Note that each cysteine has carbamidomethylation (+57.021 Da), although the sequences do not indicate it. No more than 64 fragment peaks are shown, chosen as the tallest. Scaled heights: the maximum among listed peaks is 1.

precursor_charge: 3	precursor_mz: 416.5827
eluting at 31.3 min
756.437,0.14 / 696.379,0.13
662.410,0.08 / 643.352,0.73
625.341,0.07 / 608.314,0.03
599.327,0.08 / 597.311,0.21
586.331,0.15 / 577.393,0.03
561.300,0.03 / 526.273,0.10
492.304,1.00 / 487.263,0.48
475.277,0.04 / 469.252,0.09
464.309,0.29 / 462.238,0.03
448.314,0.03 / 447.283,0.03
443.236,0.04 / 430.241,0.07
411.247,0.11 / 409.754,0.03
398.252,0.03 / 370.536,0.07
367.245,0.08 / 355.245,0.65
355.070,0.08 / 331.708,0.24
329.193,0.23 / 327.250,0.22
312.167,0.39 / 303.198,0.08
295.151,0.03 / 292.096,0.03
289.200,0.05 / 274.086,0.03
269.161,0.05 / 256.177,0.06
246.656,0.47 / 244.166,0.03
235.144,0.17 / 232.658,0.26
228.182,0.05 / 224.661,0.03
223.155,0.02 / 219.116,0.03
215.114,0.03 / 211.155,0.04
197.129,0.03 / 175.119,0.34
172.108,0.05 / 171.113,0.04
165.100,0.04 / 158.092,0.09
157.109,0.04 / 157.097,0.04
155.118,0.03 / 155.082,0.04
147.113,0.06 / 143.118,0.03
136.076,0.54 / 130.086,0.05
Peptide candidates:
1) RVVHLGVGTPGR, probability 99%
Modifications: none | Formula: C54H94N20O14 | Precursor mass error: +0.3 ppm | Explained intensity: 70% | Bonds covered: 9 of 11 | Precursor neutral mass: 1246.726 Da
Marked peaks: int(LG-28) at 143.118; int(PG) at 155.082; int(GV) at 157.097; y1-18 at 157.109; y1-17 at 158.092; y3^2 at 165.100; int(LG) at 171.113; y1 at 175.119; y2-17 at 215.114; a2 at 228.182; b4^2 at 246.656; b2 at 256.177; b5^2 at 303.198; y3-17 at 312.167; a3 at 327.250; y3 at 329.193; b6^2 at 331.708; b3 at 355.245; b8^2 at 409.754; y4 at 430.241; a4 at 464.309; y5-18 at 469.252; b4-17 at 475.277; y5 at 487.263; b4 at 492.304; y6 at 586.331; y7-18 at 625.341; y7 at 643.352; b6 at 662.410; y8 at 756.437

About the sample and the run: The specimen is from Homo sapiens. Sample details: clinical group: histologically normal; time: fetal; material: ovary; extract: SDS-PAGE gel protein fractionation; method: gel fractionation, LTQ Orbitrap Velos; fraction: 18. The proteins underwent trypsin digestion. Tandem mass spectra were obtained by HCD.